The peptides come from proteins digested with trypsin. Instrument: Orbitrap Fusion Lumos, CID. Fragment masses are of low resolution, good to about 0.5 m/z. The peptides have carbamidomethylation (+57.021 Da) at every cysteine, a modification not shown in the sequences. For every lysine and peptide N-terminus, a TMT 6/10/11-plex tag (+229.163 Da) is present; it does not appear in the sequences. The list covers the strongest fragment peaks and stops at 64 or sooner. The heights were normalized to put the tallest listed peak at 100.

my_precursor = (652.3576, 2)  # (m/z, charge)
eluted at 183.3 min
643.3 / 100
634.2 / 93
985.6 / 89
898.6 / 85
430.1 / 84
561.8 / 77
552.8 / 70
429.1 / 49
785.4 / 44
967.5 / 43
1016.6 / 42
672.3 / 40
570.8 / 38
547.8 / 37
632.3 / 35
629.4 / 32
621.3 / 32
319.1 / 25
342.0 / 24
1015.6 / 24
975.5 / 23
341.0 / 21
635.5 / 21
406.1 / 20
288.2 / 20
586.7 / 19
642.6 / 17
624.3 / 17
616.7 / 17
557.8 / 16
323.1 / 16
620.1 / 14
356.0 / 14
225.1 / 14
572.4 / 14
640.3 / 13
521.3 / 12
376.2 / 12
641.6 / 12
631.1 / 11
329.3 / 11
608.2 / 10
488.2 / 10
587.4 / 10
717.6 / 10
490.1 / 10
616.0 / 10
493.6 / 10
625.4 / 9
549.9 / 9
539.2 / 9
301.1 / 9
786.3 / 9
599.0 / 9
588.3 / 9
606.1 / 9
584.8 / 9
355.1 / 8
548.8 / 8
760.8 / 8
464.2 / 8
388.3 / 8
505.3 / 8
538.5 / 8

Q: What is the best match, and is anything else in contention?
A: VVEDLISHY
Conf.: 0.99

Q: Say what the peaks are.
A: 319.1: y2, 406.1: y3, 632.3: y5, 975.5: y8, 488.2: y8++, 329.3: b1, 672.3: b4, 785.4: b5, 898.6: b6, 985.6: b7, 561.8: b8++, 301.1: y2-H2O, 967.5: b7-H2O, 643.3: precursor-H2O++, 786.3: b5 isotope

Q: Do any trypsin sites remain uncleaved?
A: None present.

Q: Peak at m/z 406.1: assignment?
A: It is y3 at m/z 406.1: the last 3 residues (SHY), charge 1+.

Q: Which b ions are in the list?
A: b1, b4, b5, b6, b7 and b8.

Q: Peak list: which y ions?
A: y2, y3, y5 and y8.